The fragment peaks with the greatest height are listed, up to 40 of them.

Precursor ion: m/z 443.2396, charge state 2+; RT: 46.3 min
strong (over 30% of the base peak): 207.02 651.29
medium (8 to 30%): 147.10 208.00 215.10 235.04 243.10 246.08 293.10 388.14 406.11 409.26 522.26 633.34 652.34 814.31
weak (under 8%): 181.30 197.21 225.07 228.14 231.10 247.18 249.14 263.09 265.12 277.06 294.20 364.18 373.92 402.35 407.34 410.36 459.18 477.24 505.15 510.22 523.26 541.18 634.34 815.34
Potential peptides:
  AYEIYVK (99%)
Modifications: none | Chemical formula: C43H64N8O12 | Monoisotopic mass: 884.4644 Da | Error: +0.3 ppm | Share of listed intensity explained: 69% | Bond coverage: 6 of 6 | Source protein: Heat-inducible transcription repressor HrcA (hrcA, D6GR85) | Species: Filifactor alocis
Marked peaks: 207.02 [a2], 651.29 [y5], 235.04 [b2], 246.08 [y2], 522.26 [y4], 147.10 [y1], 409.26 [y3], 652.34 [y5 M+1], 633.34 [y5-H2O], 814.31 [y6], 815.34 [y6 M+1], 228.14 [y2-H2O], 523.26 [y4 M+1], 505.15 [y4-NH3], 410.36 [y3 M+1], 364.18 [b3], 459.18 [b4-H2O], 477.24 [b4]

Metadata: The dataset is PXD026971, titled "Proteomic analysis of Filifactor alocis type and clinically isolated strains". organism=Filifactor alocis. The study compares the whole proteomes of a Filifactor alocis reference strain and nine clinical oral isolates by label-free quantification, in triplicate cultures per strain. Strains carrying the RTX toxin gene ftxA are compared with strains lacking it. Plate-grown cells (FAA, anaerobic, 3 days) suspended in PBS, digested with PreOmics iST kit; nano-LC C18 (EASY-Spray) 110 min gradient, Orbitrap Fusion DDA, HCD ion trap MS/MS; pooled reference sample for Progenesis label-free quantification. The protein sample was treated with trypsin for digestion. Data were collected with HCD fragmentation on Orbitrap Fusion. Fragment m/z values are accurate only to about 0.5.